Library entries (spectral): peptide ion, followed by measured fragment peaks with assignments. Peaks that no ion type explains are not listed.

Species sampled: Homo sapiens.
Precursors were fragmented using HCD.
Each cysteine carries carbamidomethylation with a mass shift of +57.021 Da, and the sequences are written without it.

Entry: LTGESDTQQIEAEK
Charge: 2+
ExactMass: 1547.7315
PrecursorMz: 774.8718
moz: [129.10,147.11,187.14,215.14,254.15,276.16,288.12,347.19,401.20,476.24,589.32,717.38,845.43,946.49,1061.51,1148.54,1334.61]
ab: [422,342,748,467,481,125,188,205,137,638,328,197,93,432,184,1000,697]
annotation: ["y1-H2O","y1","a2","b2","b3-H2O","y2","internal TGE","y3","b4","y4","y5","y6","y7","y8","y9","y10","y12"]
Posterior probability: 0.99

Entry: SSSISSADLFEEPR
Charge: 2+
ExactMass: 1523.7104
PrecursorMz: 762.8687
moz: [147.08,157.06,173.13,175.07,175.12,183.11,201.12,244.09,255.15,262.11,270.15,272.17,288.16,347.19,357.18,361.14,375.19,401.22,444.21,462.22,513.24,530.26,666.83,677.33,790.42,905.44,976.48,1063.51,1132.53,1150.55,1263.63,1264.62]
ab: [38,73,162,77,17,15,105,479,41,154,50,395,43,77,129,18,45,118,16,16,15,126,24,237,260,322,249,475,47,1000,86,91]
annotation: ["a2","b2-H2O","internal SI-CO","b2","y1","internal SI-H2O","internal SI","b3-H2O","y2-NH3","b3","internal SSI-H2O","y2","internal SSI","a4","b4-H2O","internal SSAD","b4","y3","b5-H2O","b5","y4-NH3","y4","y12-H2O++","y5","y6","y7","y8","y9","y10-H2O","y10","y11","y11 13C"]
Posterior probability: 0.99